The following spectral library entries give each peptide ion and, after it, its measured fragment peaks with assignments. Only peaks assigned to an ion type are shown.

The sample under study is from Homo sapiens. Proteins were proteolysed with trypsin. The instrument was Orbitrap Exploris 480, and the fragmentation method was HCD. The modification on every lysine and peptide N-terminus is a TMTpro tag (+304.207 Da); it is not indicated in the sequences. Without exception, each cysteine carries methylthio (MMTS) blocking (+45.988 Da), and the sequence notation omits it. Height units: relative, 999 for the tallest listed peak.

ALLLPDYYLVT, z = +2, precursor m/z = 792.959
[
(136.0758,999) (Imm-Y),
(715.5031,723) (b4),
(602.4199,575) (b3),
(213.0871,447) (PD internal),
(927.5847,393) (b6),
(489.3368,188) (b2),
(376.1499,175) (PDY internal),
(185.0922,171) (PD-CO internal),
(376.2522,151) (b1),
(1090.6506,111) (b7)
]
Conf.: almost certain, 99%

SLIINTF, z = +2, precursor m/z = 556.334
[
(505.3309,999) (b2),
(618.4143,907) (b3),
(392.2469,447) (b1),
(166.0865,312) (y1),
(120.0811,246) (Imm-F),
(305.2150,236) (tag ion),
(216.0984,211) (NT internal),
(590.4203,173) (a3),
(477.3365,172) (a2),
(487.3200,145) (b2-H2O),
(267.1344,144) (y2),
(228.1348,128) (IN internal)
]
Conf.: highly likely, 95%

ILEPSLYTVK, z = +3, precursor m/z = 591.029
[
(451.3200,999) (y1),
(660.4249,999) (b3),
(136.0758,972) (Imm-Y),
(418.2982,691) (b1),
(531.3827,523) (b2),
(305.2145,433) (tag ion),
(826.4972,415) (b5-H2O),
(550.3889,399) (y2),
(651.4340,277) (y3),
(844.5110,252) (b5),
(173.1287,133) (SL-CO internal),
(814.4954,111) (y4),
(632.4299,95) (a3),
(390.3033,92) (a1),
(957.5970,87) (b6),
(816.5182,78) (a5),
(201.1232,67) (SL internal),
(939.5828,65) (b6-H2O)
]
Conf.: almost certain, 99%